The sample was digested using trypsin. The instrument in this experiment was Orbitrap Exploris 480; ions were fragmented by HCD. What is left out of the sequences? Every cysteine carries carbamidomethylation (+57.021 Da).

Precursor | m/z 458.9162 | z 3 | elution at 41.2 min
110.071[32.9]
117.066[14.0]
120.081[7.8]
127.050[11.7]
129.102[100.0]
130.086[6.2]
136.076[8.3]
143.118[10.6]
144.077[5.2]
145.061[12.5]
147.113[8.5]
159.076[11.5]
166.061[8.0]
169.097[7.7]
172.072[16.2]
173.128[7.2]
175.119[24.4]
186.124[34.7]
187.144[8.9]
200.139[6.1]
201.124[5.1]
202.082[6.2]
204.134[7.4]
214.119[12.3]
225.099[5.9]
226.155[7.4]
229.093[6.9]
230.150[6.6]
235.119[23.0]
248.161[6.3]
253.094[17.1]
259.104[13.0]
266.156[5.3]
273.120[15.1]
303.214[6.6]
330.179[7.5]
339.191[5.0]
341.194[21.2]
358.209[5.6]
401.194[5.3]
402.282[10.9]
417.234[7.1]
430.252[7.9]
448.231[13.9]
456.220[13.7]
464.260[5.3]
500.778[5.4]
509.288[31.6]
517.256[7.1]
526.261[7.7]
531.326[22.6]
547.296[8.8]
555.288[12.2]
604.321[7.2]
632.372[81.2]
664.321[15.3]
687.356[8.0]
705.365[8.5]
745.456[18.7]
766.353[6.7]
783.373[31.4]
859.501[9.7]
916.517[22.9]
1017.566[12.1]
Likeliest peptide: GSNVTGNITEVKR
Est. probability: 99%
Mods: none
Formula: C56H99N19O21
Calculated monoisotopic mass: 1373.7263 Da
Error: +0.3 ppm
Intensity explained: 35%
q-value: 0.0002
Precursor neutral mass: 1373.727 Da
Order taken from the database: G1-S2
Fragment assignments: a2 at 117.066, b2-H2O at 127.050, b2 at 145.061, y1 at 175.119, b3 at 259.104, internal TGN at 273.120, y2 at 303.214, y3 at 402.282, y7++ at 430.252, y9-NH3++ at 500.778, y9++ at 509.288, y4 at 531.326, y5 at 632.372, y6 at 745.456, y7 at 859.501, y8 at 916.517, y9 at 1017.566